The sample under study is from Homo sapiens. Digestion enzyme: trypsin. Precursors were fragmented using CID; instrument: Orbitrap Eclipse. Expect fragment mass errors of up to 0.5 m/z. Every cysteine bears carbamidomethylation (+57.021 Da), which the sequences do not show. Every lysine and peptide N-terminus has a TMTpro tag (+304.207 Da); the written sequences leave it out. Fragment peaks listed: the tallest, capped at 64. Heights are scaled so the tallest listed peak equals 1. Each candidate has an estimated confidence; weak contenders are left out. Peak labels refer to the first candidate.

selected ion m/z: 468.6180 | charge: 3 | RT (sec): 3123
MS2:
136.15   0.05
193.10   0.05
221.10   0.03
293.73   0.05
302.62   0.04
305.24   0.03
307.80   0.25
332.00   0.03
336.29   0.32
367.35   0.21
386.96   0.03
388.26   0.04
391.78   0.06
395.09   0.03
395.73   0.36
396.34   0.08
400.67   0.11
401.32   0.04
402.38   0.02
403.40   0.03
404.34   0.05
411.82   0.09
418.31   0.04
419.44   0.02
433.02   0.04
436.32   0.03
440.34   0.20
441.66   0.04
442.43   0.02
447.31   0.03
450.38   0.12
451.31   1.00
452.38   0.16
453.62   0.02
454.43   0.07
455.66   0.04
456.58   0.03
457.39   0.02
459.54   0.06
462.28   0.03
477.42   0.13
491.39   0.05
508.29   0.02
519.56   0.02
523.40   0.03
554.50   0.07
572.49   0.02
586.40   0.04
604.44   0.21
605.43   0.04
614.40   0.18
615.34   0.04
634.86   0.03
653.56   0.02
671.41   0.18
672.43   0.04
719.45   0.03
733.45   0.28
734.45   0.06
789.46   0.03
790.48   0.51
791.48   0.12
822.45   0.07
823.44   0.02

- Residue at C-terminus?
  It is lysine (K).

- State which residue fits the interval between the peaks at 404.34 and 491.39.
  They sit 87.05 apart, and that matches serine (S) (residue mass 87.03).

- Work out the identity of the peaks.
  y1: 451.31
b5: 790.48
b5++: 395.73
y3++: 336.29
b4: 733.45
y2++: 307.80
b3: 604.44
b4++: 367.35
y2: 614.40
y3: 671.41
y1 iso1: 452.38
b6++: 477.42
b5 iso1: 791.48
y4++: 400.67
b4 iso1: 734.45
b2: 491.39
Imm-Y: 136.15
b1: 404.34
b3-H2O: 586.40
b3 iso1: 605.43
y3 iso1: 672.43
y2 iso1: 615.34

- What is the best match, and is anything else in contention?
  VSIEGYK
ID confidence: confident, 99%

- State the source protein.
  Isocitrate dehydrogenase [NAD] subunit alpha, mitochondrial (IDH3A, P50213), residues 128 to 134.

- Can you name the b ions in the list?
  b1, b2, b3, b4, b5 and b6.